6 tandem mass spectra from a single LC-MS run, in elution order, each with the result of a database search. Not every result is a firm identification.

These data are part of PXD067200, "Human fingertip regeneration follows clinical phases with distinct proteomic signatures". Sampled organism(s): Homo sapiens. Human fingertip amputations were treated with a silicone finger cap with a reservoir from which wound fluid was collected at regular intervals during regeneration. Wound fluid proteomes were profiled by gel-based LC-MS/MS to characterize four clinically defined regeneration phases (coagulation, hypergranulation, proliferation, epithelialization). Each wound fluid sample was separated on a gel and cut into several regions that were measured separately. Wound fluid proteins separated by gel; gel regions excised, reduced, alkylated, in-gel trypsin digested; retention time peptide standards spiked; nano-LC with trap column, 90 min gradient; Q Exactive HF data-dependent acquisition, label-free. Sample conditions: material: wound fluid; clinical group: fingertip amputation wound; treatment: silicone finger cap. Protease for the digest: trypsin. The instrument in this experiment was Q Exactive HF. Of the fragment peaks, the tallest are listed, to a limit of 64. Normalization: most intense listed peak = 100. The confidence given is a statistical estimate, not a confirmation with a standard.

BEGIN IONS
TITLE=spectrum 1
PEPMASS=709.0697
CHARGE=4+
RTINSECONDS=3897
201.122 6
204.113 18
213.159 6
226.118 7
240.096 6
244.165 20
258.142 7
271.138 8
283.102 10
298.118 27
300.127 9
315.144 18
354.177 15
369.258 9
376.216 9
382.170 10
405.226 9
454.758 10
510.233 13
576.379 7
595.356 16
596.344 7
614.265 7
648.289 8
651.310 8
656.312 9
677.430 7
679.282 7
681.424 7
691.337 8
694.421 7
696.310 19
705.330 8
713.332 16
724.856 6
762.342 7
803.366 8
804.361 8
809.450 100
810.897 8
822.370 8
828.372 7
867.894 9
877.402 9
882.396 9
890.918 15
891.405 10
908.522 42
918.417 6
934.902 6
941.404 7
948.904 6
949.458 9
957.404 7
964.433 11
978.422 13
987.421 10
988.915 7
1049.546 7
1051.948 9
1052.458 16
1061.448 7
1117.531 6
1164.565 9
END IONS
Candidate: no reliable match

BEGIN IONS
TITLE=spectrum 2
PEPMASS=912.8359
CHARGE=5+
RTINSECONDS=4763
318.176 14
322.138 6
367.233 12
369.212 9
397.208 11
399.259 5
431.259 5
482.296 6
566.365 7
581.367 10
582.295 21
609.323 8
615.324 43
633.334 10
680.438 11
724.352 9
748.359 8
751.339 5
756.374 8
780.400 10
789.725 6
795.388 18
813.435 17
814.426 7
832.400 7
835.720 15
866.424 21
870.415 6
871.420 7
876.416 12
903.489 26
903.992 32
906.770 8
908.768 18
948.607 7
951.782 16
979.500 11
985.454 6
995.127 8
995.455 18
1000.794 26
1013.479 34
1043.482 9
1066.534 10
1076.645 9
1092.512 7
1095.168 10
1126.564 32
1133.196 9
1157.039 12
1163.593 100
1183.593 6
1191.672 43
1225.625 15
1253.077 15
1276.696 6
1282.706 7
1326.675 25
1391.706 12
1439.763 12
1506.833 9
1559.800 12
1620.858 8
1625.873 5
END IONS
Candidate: LK[Trimethyl]EC[Carbamidomethyl]C[Carbamidomethyl]EKPLLEKSHC[Carbamidomethyl]IAEVENDEM[Oxidation]PADLPSLAADFVESK, 0.10; alternatively LKEC[Carbamidomethyl]C[Carbamidomethyl]EK[Trimethyl]PLLEKSHC[Carbamidomethyl]IAEVENDEM[Oxidation]PADLPSLAADFVESK, 0.10; alternatively LKEC[Carbamidomethyl]C[Carbamidomethyl]EKPLLEK[Trimethyl]SHC[Carbamidomethyl]IAEVENDEM[Oxidation]PADLPSLAADFVESK, 0.10; alternatively another sequence or form, 0.70
Ion assignments for the leading candidate: 369.212 (internal PSLA) | 397.208 (internal PADL) | 581.367 (internal PLLEK) | 582.295 (y11(2+)) | 609.323 (y5) | 724.352 (y6) | 780.400 (y15(2+)) | 789.725 (b19(3+)) | 795.388 (y7) | 866.424 (y8) | 979.500 (y9) | 1066.534 (y10) | 1133.196 (b28(3+)) | 1163.593 (y11) | 1183.593 (b9-NH3) | 1391.706 (y13) | 1559.800 (y15)

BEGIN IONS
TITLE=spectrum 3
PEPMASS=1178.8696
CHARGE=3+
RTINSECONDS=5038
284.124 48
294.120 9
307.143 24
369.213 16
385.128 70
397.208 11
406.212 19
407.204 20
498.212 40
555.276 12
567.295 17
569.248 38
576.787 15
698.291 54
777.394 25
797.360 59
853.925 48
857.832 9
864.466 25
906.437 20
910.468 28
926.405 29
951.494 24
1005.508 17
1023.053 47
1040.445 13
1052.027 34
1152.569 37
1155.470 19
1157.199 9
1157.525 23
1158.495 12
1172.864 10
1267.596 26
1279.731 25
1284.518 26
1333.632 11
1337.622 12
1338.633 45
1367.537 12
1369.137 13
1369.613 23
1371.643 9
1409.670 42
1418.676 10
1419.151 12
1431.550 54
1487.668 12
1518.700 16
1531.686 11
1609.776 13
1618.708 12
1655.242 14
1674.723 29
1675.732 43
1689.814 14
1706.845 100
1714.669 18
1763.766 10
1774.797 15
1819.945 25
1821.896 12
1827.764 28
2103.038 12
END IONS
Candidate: SHC[Carbamidomethyl]IAEVENDEM[Oxidation]PADLPSLAADFVESK[Trimethyl]DVC[Carbamidomethyl]K, 0.35; alternatively another sequence or form, 0.65
Ion assignments: 284.124 (internal PAD) | 307.143 (y2) | 369.213 (internal PSLA) | 385.128 (b3) | 397.208 (internal PADL) | 406.212 (y3) | 498.212 (b4) | 555.276 (internal PSLAAD) | 569.248 (b5) | 698.291 (b6) | 797.360 (b7) | 857.832 (b15(2+)) | 926.405 (b8) | 1040.445 (b9) | 1155.470 (b10) | 1172.864 (parent-H2O(3+)) | 1284.518 (b11) | 1419.151 (y25(2+)) | 1431.550 (b12) | 1714.669 (b15) | 1827.764 (b16)

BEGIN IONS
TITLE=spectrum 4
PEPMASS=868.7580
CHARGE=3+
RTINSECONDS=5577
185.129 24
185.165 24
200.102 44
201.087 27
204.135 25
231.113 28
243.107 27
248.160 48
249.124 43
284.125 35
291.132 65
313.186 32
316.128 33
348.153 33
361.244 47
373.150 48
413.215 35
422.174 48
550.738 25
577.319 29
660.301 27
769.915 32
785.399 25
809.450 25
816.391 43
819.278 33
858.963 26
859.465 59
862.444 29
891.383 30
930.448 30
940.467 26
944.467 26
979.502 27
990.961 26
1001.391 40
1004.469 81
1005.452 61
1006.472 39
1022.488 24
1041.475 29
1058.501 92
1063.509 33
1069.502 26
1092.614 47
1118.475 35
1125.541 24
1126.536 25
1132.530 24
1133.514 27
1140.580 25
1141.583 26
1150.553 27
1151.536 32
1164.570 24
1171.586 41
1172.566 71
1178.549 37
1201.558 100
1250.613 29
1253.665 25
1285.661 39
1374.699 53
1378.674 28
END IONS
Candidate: SM[Oxidation]GGK[Carboxymethyl]EDLIWELLNQAQEHFGK, 0.35; alternatively another sequence or form, 0.65
Ion assignments: 204.135 (y2) | 816.391 (y7) | 930.448 (b16(2+)) | 944.467 (y8) | 1005.452 (b9) | 1041.475 (y9-NH3) | 1058.501 (y9) | 1171.586 (y10) | 1250.613 (y21-NH3(2+))

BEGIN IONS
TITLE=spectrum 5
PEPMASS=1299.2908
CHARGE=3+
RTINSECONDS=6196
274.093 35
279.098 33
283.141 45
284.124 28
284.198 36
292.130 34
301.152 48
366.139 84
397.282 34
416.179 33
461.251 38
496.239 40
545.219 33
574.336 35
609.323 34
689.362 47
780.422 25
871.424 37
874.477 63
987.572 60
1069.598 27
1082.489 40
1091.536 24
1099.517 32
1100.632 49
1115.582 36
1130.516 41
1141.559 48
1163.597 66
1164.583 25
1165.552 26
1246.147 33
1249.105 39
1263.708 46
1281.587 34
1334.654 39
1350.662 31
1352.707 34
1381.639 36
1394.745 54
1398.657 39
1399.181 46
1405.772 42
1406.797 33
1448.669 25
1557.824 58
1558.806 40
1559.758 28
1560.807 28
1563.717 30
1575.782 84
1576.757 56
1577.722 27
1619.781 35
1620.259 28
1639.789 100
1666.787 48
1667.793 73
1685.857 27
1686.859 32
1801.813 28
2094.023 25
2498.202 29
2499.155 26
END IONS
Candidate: NSVDELNNNVEAVSQTSSSSFQYMYLLK[Carboxymethyl]DLWQK, 0.35; alternatively another sequence or form, 0.65
Ion assignments: 283.141 (b3-H2O) | 284.124 (b3-NH3) | 301.152 (b3) | 416.179 (b4) | 461.251 (y3) | 545.219 (b5) | 574.336 (y4) | 689.362 (y5) | 1082.489 (b10-NH3) | 1091.536 (y17(2+)) | 1099.517 (b10) | 1281.587 (b12-H2O) | 1334.654 (y22(2+)) | 1381.639 (b13-NH3) | 1398.657 (b13) | 1399.181 (y23(2+)) | 1558.806 (y11) | 1619.781 (y27(2+)) | 1667.793 (y28-NH3(2+)) | 1686.859 (y12) | 1801.813 (b17) | 2498.202 (y20)

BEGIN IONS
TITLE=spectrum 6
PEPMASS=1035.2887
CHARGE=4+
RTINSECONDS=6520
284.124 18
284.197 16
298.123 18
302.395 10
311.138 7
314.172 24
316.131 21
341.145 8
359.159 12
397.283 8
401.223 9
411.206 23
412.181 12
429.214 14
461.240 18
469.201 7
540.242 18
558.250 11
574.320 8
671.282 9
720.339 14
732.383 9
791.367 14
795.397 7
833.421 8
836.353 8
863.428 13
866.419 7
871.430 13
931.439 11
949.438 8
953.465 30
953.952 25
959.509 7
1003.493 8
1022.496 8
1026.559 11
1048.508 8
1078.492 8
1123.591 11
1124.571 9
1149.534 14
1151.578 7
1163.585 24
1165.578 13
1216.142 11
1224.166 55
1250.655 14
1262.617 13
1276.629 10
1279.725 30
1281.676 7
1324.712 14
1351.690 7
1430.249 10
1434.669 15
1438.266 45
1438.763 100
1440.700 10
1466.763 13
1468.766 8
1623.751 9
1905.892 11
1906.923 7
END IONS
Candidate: GTEAAGAMFLEAIPMSIPPEVKFNK[Acetyl]PFVFLMIEQNTK, 0.20; alternatively GTEAAGAMFLEAIPMSIPPEVK[Acetyl]FNKPFVFLMIEQNTK, 0.15; alternatively another sequence or form, 0.65
Ion assignments for the leading candidate: 298.123 (internal PMS-H2O) | 314.172 (internal LEA) | 316.131 (internal PMS) | 341.145 (b4-H2O) | 359.159 (b4) | 412.181 (b5-H2O) | 429.214 (internal IPMS) | 461.240 (internal FLEA) | 469.201 (b6-H2O) | 540.242 (b7-H2O) | 558.250 (b7) | 671.282 (b8-H2O) | 732.383 (y6) | 836.353 (b9) | 863.428 (y7) | 931.439 (b10-H2O) | 949.438 (b10) | 959.509 (y24(3+)) | 1078.492 (b11) | 1123.591 (y9) | 1149.534 (b12) | 1216.142 (y20-NH3(2+)) | 1262.617 (b13) | 1324.712 (y22(2+)) | 1351.690 (y11-H2O) | 1430.249 (y24-NH3(2+)) | 1438.763 (y24(2+)) | 1466.763 (y12)